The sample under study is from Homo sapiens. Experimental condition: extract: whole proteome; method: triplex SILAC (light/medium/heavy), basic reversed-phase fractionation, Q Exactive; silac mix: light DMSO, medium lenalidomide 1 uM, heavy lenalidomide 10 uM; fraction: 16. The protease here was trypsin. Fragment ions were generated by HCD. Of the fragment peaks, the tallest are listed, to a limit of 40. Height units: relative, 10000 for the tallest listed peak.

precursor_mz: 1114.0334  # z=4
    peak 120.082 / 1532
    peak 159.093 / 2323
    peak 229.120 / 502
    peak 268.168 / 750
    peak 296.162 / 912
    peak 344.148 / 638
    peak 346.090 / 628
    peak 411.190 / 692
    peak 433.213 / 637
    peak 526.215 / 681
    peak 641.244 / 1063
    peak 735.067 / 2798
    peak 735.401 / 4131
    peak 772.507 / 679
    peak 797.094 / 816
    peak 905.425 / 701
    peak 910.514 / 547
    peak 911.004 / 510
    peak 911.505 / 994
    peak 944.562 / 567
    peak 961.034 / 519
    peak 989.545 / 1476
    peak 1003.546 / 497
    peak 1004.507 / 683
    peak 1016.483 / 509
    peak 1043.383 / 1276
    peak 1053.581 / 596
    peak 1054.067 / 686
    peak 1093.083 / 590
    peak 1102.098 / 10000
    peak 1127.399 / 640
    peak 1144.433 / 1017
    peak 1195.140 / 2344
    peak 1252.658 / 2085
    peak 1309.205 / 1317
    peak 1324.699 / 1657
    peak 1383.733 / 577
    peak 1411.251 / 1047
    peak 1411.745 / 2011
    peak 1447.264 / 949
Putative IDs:
1. [Gln->pyro-Glu]-QAIDDDC[Carbamidomethyl]NQTGQMTAGFLDWPQGTFASQVTLEGDKLKVER, probability 90%
Mods: cyclisation to pyroglutamate on the N-terminus and carbamidomethylation on C7
Elemental formula: C191H294N52O67S2
Matched intensity: 85%
Bond coverage: 17 of 39
Taxon: Homo sapiens
Precursor neutral mass: 4452.104 Da
Peak annotations: [(772.507, "y6"), (944.562, "y8"), (910.514, "y16^2"), (961.034, "y17^2"), (989.545, "y18^2"), (1053.581, "y19^2"), (1102.098, "y20^2"), (735.067, "y20^3"), (1195.140, "y21^2"), (797.094, "y21^3"), (1252.658, "y22^2"), (1309.205, "y23^2"), (1411.251, "y25^2"), (296.162, "b3"), (411.190, "b4"), (526.215, "b5"), (641.244, "b6"), (1043.383, "b9"), (1144.433, "b10"), (1093.083, "y20-H2O^2"), (1127.399, "b10-NH3"), (268.168, "a3"), (229.120, "internal ID"), (344.148, "internal IDD"), (346.090, "internal DDD"), (433.213, "internal GFLD"), (120.082, "F immonium"), (159.093, "W immonium"), (735.401, "y20^3 iso1"), (1411.745, "y25^2 iso1")]